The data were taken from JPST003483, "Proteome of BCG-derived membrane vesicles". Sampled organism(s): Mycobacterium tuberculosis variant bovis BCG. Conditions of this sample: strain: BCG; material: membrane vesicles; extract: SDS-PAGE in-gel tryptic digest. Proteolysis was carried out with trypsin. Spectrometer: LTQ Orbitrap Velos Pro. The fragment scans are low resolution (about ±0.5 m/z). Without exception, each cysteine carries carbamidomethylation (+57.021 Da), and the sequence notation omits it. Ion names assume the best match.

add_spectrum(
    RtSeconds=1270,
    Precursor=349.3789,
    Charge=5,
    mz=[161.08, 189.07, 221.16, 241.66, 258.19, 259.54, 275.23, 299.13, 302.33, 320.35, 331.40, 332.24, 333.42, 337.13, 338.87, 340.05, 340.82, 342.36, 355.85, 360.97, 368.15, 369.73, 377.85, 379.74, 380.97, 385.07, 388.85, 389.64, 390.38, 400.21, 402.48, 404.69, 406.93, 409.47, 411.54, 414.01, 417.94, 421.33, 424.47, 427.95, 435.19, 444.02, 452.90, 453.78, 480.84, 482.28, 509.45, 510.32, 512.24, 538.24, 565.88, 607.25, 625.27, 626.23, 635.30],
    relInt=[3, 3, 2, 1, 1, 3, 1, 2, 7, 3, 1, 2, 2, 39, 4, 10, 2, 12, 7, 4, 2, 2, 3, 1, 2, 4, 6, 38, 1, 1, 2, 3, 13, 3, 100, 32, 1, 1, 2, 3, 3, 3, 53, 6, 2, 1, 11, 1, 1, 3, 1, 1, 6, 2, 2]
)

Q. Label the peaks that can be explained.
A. 424.47 [y8^2+], 452.90 [y9^2+], 509.45 [y10^2+], 340.05 [y10^3+], 189.07 [b2], 406.93 [b13^3+], 161.08 [a2]

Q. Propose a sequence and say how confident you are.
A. TSDHGDLLGAHGGLHQK, near certain

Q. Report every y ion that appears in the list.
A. y8, y9 and y10.

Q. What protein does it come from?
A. Hydrolase (CAB90_03452, A0A2I7WBI0), residues 326 to 342; number of other genes with the same peptide: 1.

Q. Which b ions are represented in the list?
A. b2 and b13.

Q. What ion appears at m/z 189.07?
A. Ion b2 is the peak at m/z 189.07: the first 2 residues (TS), charge 1+.